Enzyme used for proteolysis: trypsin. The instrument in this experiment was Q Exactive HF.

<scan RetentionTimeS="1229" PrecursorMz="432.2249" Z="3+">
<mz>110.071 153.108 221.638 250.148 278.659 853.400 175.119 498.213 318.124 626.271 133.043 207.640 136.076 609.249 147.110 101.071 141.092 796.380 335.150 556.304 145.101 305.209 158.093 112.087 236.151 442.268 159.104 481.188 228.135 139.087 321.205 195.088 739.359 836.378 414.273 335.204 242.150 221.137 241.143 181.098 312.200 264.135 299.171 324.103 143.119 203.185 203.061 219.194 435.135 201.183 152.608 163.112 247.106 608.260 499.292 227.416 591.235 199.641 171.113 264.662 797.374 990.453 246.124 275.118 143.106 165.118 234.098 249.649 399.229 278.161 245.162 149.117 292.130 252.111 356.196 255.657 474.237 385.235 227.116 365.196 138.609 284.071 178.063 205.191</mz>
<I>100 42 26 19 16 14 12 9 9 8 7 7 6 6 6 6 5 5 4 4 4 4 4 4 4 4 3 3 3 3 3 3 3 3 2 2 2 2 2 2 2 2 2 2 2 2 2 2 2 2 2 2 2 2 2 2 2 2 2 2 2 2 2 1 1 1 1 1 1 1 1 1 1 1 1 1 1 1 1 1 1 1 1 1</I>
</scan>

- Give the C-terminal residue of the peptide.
  R, that is, arginine.

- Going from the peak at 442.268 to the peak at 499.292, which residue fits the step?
  Gap 57.024: glycine (G), residue mass 57.021.

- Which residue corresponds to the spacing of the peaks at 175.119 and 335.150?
  The gap equals 160.031 and corresponds to cysteine (C) with carbamidomethylation, which has a residue mass of 160.031.

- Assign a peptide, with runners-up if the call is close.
  [+304.2054]-HGGLQYC[+57.0215]R
Estimated probability: 0.99

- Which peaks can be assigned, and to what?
  175.119 is y1, 335.150 is y2, 498.213 is y3, 626.271 is y4, 739.359 is y5, 796.380 is y6, 853.400 is y7, 442.268 is b1, 221.638 is b1 2+, 499.292 is b2, 250.148 is b2 2+, 556.304 is b3, 278.659 is b3 2+, 335.204 is b4 2+, 399.229 is b5 2+, 158.093 is y1-NH3, 318.124 is y2-NH3, 481.188 is y3-NH3, 608.260 is y4-H2O, 609.249 is y4-NH3, 836.378 is y7-NH3, 241.143 is b2-H2O 2+, 414.273 is a1, 143.119 is int(GL-CO), 171.113 is int(GL), 228.135 is int(GGL), 242.150 is int(LQ), 264.135 is int(QY-CO), 292.130 is int(QY), 299.171 is int(GLQ), 324.103 is int(YC[+57.0215]), 356.196 is int(GGLQ), 101.071 is immonium Q, 110.071 is immonium H, 112.087 is immonium R-NH3, 133.043 is immonium C(cam), 136.076 is immonium Y

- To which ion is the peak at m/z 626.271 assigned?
  The peak at m/z 626.271 is y4: the last 4 residues (QYCR), charge 1+.

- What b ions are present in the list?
  b1, b2, b3, b4 and b5.

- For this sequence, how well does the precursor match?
  m/z (calc) = 432.2258; error = -2.0 ppm.

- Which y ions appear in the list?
  y1, y2, y3, y4, y5, y6 and y7.